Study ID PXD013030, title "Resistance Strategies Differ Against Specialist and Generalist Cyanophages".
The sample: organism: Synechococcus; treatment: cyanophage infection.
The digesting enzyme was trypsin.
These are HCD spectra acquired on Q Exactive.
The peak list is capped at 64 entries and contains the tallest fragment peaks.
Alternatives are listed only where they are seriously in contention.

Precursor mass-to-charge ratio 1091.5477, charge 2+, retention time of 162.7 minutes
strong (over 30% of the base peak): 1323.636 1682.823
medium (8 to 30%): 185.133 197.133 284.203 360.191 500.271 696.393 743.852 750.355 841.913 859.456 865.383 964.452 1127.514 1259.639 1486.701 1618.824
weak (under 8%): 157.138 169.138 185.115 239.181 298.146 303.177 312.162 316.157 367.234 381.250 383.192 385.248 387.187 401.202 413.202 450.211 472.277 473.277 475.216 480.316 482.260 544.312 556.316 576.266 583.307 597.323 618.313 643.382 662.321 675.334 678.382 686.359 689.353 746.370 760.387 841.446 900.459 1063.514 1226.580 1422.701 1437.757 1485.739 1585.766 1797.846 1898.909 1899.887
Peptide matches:
#1 IAVTDPVYPVYVDSNVM[+15.9949]AGR | high
Theoretical neutral mass: 2181.0776 Da
Matched intensity: 76%
Measured neutral mass: 2181.081 Da
Residues the ladder does not order: I1-V3, S14-V16, A18-R20
Fragment ions: [(303.177, "y3"), (360.191, "internal PVY"), (367.234, "b4-H2O"), (385.248, "b4"), (387.187, "internal AVTD"), (413.202, "internal VTDP"), (450.211, "y4"), (472.277, "a5"), (475.216, "internal DPVY"), (482.260, "b5-H2O"), (500.271, "b5"), (556.316, "internal PVYPV"), (597.323, "b6"), (662.321, "y12++"), (678.382, "b7-H2O"), (686.359, "y7-CH4SO"), (696.393, "b7"), (743.852, "y13++"), (750.355, "y7"), (841.446, "b8-H2O"), (841.913, "y15++"), (859.456, "b8"), (865.383, "y8"), (900.459, "y9-CH4SO"), (964.452, "y9"), (1063.514, "y10-CH4SO"), (1127.514, "y10"), (1226.580, "y11"), (1259.639, "y12-CH4SO"), (1323.636, "y12"), (1422.701, "y13-CH4SO"), (1486.701, "y13"), (1585.766, "y14"), (1618.824, "y15-CH4SO"), (1682.823, "y15"), (1797.846, "y16"), (1898.909, "y17")]